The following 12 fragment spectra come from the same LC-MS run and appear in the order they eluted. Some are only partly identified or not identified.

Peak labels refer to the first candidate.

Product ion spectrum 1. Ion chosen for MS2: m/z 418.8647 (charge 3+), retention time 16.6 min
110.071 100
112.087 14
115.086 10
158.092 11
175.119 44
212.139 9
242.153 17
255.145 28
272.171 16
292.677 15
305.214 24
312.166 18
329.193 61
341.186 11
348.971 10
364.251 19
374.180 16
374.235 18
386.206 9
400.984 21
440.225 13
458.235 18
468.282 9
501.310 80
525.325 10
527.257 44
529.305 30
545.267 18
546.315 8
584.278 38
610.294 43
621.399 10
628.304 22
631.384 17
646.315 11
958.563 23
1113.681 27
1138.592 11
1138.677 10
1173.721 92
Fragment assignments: 175.119 y1+ | 272.171 y2+ | 329.193 y3+ | 458.235 y4+ | 545.267 y5+ | 529.305 b2+ | 158.092 y1-NH3+ | 255.145 y2-NH3+ | 312.166 y3-NH3+ | 440.225 y4-H2O+ | 527.257 y5-H2O+ | 628.304 y6-H3PO4+ | 364.251 a1+ | 501.310 a2+ | 386.206 precursor-H3PO4+++ | 110.071 immonium H | 112.087 immonium R-NH3 | 305.214 cleaved tag
Peptide: [+304.2071]-SHT[+79.9663]SEGPR
Chance of being right: 0.45
Also possible: [+304.2071]-SHTS[+79.9663]EGPR (0.25); [+304.2071]-S[+79.9663]HTSEGPR (0.25)
Positional isomers that this scan does not fully resolve.

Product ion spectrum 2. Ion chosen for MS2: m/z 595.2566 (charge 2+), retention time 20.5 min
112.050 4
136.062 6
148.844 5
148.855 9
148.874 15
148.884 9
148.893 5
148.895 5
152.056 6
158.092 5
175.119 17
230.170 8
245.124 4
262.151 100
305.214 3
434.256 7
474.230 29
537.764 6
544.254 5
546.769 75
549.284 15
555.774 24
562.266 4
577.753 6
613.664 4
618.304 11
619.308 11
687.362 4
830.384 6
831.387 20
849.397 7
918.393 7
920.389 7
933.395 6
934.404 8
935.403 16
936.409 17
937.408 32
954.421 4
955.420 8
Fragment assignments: 175.119 y1+ | 262.151 y2+ | 474.230 y4+ | 434.256 b1+ | 549.284 b2+ | 158.092 y1-NH3+ | 245.124 y2-NH3+ | 618.304 b3-H3PO4+ | 830.384 b5-H3PO4+ | 305.214 cleaved tag
Peptide: [+304.2071]-EDS[+79.9663]PDSR
Chance of being right: 0.99

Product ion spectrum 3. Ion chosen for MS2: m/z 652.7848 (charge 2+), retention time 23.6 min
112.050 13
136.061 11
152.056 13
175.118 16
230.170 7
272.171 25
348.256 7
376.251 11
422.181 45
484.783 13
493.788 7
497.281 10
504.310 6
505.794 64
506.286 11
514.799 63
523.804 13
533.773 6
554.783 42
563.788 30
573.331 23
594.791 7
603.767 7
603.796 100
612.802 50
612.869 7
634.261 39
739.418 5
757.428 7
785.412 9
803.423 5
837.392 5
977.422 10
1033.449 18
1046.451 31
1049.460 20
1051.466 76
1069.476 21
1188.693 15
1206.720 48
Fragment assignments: 175.118 y1+ | 422.181 y3+ | 634.261 y5+ | 376.251 b1+ | 504.310 b2+ | 573.331 b3-H3PO4+ | 785.412 b5-H3PO4+ | 348.256 a1+ | 603.796 precursor-H3PO4++
Peptide: [+304.2071]-AQS[+79.9663]PDSC[+57.0215]R
Chance of being right: 0.99

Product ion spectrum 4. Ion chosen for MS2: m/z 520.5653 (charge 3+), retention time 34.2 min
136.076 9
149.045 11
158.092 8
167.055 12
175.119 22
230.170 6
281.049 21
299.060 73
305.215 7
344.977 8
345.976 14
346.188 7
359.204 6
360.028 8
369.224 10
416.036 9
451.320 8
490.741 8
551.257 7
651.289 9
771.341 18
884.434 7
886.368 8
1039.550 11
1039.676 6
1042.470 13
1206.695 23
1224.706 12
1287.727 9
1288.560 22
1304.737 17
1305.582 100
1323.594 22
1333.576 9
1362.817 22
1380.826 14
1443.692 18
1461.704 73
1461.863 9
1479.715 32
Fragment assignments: 175.119 y1+ | 346.188 b3++ | 158.092 y1-NH3+ | 551.257 y5-H3PO4+ | 771.341 y7-H3PO4+ | 886.368 y8-H3PO4+ | 1042.470 y9-H3PO4+ | 490.741 b6-H3PO4++ | 136.076 immonium Y | 305.215 cleaved tag
Peptide: [+304.2071]-DRDGYS[+79.9663]YGSR
Chance of being right: 0.80
Also possible: [+304.2071]-DRDGYSYGS[+79.9663]R (0.10)
Positional isomers that this scan does not fully resolve.

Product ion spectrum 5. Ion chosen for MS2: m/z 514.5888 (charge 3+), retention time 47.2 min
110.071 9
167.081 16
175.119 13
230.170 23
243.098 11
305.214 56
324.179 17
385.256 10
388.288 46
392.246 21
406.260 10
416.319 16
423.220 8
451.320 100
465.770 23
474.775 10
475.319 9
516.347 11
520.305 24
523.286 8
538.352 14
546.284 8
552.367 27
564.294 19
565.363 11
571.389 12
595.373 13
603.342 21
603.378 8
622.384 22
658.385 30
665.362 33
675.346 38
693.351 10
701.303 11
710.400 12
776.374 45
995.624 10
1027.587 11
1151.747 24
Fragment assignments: 451.320 y1+ | 565.363 y2+ | 622.384 y3+ | 392.246 b1+ | 523.286 b2+ | 693.351 b4-H3PO4+ | 305.214 cleaved tag
Peptide: [+304.2071]-SMS[+79.9663]TEGNK[+304.2071]
Chance of being right: 0.65
Also possible: [+304.2071]-SMST[+79.9663]EGNK[+304.2071] (0.35)
Positional isomers that this scan does not fully resolve.

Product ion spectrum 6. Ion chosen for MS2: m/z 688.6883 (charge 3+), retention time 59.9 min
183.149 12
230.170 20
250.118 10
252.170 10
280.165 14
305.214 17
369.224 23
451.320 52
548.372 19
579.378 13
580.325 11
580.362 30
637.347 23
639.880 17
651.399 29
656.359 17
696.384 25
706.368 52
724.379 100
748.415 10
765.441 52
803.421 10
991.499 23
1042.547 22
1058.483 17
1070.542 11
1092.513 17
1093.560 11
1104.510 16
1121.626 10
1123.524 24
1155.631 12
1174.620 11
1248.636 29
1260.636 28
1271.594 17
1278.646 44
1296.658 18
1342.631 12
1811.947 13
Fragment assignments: 451.320 y1+ | 580.362 y2+ | 651.399 y3+ | 765.441 y4+ | 580.325 b3+ | 637.347 b4+ | 724.379 b5+ | 748.415 y4-NH3+ | 706.368 b5-H2O+ | 803.421 b6-H2O+ | 991.499 b8-H3PO4+ | 696.384 a5+ | 305.214 cleaved tag
Peptide: [+304.2071]-SSTGSPTS[+79.9663]PINAEK[+304.2071]
Chance of being right: 0.90
Also possible: [+304.2071]-SSTGSPT[+79.9663]SPINAEK[+304.2071] (0.10)
Positional isomers that this scan does not fully resolve.

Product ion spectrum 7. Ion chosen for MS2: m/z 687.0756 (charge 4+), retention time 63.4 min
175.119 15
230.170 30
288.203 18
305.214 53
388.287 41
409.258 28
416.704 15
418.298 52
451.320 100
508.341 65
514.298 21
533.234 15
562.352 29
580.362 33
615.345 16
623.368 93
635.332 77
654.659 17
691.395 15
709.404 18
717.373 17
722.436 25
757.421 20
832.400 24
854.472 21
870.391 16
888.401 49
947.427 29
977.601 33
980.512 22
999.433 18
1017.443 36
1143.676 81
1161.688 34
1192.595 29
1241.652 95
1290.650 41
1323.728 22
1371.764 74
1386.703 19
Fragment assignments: 451.320 y1+ | 580.362 y2+ | 709.404 y3+ | 418.298 b1+ | 562.352 y2-H2O+ | 691.395 y3-H2O+ | 717.373 b4-H3PO4+ | 832.400 b5-H3PO4+ | 947.427 b6-H3PO4+ | 305.214 cleaved tag
Peptide: [+304.2071]-IDS[+79.9663]DDDEEK[+304.2071]EGDEEK[+304.2071]
Chance of being right: 0.99

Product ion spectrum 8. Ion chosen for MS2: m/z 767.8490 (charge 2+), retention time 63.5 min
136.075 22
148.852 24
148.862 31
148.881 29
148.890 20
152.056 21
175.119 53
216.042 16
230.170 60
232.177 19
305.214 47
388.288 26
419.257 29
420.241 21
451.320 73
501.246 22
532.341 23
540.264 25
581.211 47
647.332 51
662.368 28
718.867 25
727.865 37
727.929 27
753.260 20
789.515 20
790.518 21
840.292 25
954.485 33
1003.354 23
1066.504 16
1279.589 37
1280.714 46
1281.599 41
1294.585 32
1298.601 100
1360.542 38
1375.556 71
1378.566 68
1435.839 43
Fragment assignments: 175.119 y1+ | 581.211 y3+ | 753.260 y5+ | 840.292 y6+ | 1003.354 y7+ | 419.257 b1+ | 532.341 b2+ | 954.485 b6+ | 136.075 immonium Y | 216.042 immonium Y(ph) | 305.214 cleaved tag
Peptide: [+304.2071]-NLYSGDYY[+79.9663]R
Chance of being right: 0.55
Also possible: [+304.2071]-NLYSGDY[+79.9663]YR (0.45)
Positional isomers that this scan does not fully resolve.

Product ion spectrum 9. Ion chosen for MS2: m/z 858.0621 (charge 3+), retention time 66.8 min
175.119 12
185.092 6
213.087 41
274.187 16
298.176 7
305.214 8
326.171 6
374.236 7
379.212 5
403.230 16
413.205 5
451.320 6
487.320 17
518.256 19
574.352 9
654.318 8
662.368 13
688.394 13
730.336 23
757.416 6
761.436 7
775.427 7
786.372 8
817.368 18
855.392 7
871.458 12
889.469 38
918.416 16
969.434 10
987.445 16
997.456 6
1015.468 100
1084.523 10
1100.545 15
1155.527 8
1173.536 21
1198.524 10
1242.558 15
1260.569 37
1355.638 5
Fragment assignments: 175.119 y1+ | 274.187 y2+ | 403.230 y3+ | 518.256 y4+ | 730.336 y6+ | 817.368 y7+ | 918.416 y8+ | 1015.468 y9+ | 1173.536 y11+ | 1260.569 y12+ | 786.372 b4+ | 987.445 b6+ | 997.456 y9-H2O+ | 1155.527 y11-H2O+ | 1242.558 y12-H2O+ | 1355.638 y13-H2O+ | 487.320 b2-H3PO4+ | 574.352 b3-H3PO4+ | 654.318 b3-H2O+ | 688.394 b4-H3PO4+ | 775.427 b5-H3PO4+ | 855.392 b5-H2O+ | 889.469 b6-H3PO4+ | 969.434 b6-H2O+ | 185.092 internal-SP | 213.087 internal-PD | 326.171 internal-PDI | 413.205 internal-PDIS | 305.214 cleaved tag
Peptide: [+304.2071]-S[+79.9663]LSNSNPDISGTPTSPDDEVR
Chance of being right: 0.95

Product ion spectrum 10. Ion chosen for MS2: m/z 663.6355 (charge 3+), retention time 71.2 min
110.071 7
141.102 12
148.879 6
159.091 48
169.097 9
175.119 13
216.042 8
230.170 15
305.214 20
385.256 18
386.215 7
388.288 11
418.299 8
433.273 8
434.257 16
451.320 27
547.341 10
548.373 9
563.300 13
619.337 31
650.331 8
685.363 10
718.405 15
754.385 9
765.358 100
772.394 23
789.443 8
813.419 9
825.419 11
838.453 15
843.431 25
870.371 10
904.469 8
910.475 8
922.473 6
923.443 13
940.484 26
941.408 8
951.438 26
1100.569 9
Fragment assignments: 175.119 y1+ | 385.256 y3+ | 870.371 y8+ | 941.408 y9+ | 434.257 b1+ | 563.300 b2+ | 650.331 b3+ | 765.358 b4+ | 951.438 b5+ | 685.363 y7-H3PO4+ | 772.394 y8-H3PO4+ | 843.431 y9-H3PO4+ | 940.484 y10-H3PO4+ | 923.443 a5+ | 141.102 internal-PA-CO | 169.097 internal-PA | 159.091 immonium W | 305.214 cleaved tag
Peptide: [+304.2071]-EESDWPASGSSS[+79.9663]PLR
Chance of being right: 0.70
Also possible: [+304.2071]-EESDWPASGS[+79.9663]SSPLR (0.15); [+304.2071]-EESDWPASGSS[+79.9663]SPLR (0.15)
Positional isomers that this scan does not fully resolve.

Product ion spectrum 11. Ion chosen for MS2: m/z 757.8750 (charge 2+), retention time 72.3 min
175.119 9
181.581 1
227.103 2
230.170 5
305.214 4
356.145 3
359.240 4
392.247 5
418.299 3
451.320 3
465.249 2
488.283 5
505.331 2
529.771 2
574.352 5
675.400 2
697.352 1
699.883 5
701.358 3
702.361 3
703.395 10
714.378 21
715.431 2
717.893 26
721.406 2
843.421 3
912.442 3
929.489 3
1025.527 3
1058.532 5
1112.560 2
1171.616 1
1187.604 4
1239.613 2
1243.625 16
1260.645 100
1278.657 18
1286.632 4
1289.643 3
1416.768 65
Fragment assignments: 175.119 y1+ | 359.240 y3+ | 488.283 y4+ | 714.378 y6+ | 843.421 y7+ | 392.247 b1+ | 505.331 b2+ | 697.352 y6-NH3+ | 912.442 y8-H3PO4+ | 1025.527 y9-H3PO4+ | 574.352 b3-H3PO4+ | 703.395 b4-H3PO4+ | 929.489 b6-H3PO4+ | 1058.532 b7-H3PO4+ | 1171.616 b8-H3PO4+ | 356.145 internal-EPE | 305.214 cleaved tag
Peptide: [+304.2071]-SLS[+79.9663]EPEELAR
Chance of being right: 0.99

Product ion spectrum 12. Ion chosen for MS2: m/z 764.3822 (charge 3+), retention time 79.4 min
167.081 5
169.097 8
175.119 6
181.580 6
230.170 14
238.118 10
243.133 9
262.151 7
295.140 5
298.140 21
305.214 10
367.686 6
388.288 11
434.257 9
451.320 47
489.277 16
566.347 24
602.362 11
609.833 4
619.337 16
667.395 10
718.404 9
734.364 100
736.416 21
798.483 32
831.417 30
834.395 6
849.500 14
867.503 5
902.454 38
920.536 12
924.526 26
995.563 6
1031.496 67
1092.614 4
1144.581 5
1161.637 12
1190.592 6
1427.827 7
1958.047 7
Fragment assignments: 451.320 y1+ | 566.347 y2+ | 667.395 y3+ | 834.395 y4+ | 434.257 b1+ | 619.337 b3+ | 734.364 b4+ | 831.417 b5+ | 902.454 b6+ | 1031.496 b7+ | 1144.581 b8+ | 736.416 y4-H3PO4+ | 849.500 y5-H3PO4+ | 920.536 y6-H3PO4+ | 169.097 internal-PA | 243.133 internal-EL | 298.140 internal-PAE | 305.214 cleaved tag
Peptide: [+304.2071]-EGQDPAELEALS[+79.9663]TDK[+304.2071]
Chance of being right: 0.98

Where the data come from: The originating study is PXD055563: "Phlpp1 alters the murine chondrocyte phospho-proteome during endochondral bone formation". Species of origin: Mus musculus. Sample conditions: material: chondrocytes; extract: phosphopeptide enriched (Fe-NTA); fraction: 05. Digestion protease: trypsin. The instrument was Orbitrap Fusion Lumos.